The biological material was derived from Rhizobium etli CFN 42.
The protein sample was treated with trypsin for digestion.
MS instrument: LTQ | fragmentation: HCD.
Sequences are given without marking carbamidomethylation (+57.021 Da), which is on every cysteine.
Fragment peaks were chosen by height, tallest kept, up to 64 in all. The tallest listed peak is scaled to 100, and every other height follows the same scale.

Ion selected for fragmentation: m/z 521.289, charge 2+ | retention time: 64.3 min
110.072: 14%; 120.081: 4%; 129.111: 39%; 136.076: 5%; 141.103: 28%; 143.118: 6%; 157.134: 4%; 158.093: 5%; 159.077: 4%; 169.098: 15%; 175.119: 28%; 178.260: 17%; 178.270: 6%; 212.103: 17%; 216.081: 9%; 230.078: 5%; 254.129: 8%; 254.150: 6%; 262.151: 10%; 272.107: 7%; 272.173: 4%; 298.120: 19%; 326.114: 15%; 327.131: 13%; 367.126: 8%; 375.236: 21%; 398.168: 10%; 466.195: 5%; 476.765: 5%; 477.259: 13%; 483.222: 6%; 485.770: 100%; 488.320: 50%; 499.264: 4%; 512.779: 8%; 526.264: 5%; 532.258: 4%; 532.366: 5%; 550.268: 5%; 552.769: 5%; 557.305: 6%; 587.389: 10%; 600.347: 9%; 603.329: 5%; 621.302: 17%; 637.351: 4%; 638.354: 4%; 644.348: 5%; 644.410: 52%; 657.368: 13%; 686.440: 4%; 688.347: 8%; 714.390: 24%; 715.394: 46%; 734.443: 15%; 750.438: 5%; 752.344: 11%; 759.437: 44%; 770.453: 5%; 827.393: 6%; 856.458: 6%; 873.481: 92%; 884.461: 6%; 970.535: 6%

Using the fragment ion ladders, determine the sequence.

Precursor neutral mass is 1040.563 Da (m/z 521.289, charge state 2+).

Take water plus a proton (19.018) as the start and read the y series from the C-terminus:
y1 175.119: +156.101 = R
y2 262.151: +87.032 = S
y3 375.236: +113.085 = L/I
y4 488.320: +113.084 = L/I
y5 587.389: +99.069 = V
y6 644.410: +57.021 = G
y7 759.437: +115.027 = D
y8 873.481: +114.044 = N
y9 970.535: +97.054 = P
Last y ion to whole peptide (MH+): 71.04 = A

b ladder from the N-terminus, baseline proton = 1.007:
b2 169.098: +168.091 = a gap that may be A + P (this step gives no order)
b4 398.168: +229.070 = a gap that may be D + N (this step gives no order)

Assigned peptide APNDGVILSR, theoretical mass 1040.561 Da. The mass differences alone cannot distinguish L from I.

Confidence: 99%
What each peak is: a2 = 141.103 | y1-NH3 = 158.093 | b2 = 169.098 | y1 = 175.119 | internal PN = 212.103 | internal ND = 230.078 | y2 = 262.151 | internal PND = 327.131 | y3 = 375.236 | b4 = 398.168 | y9-H2O(2+) = 476.765 | y9-NH3(2+) = 477.259 | internal PNDGV = 483.222 | y9(2+) = 485.770 | y4 = 488.320 | precursor-NH3(2+) = 512.779 | y5 = 587.389 | y6 = 644.410 | y7 = 759.437 | y8-NH3 = 856.458 | y8 = 873.481 | y9 = 970.535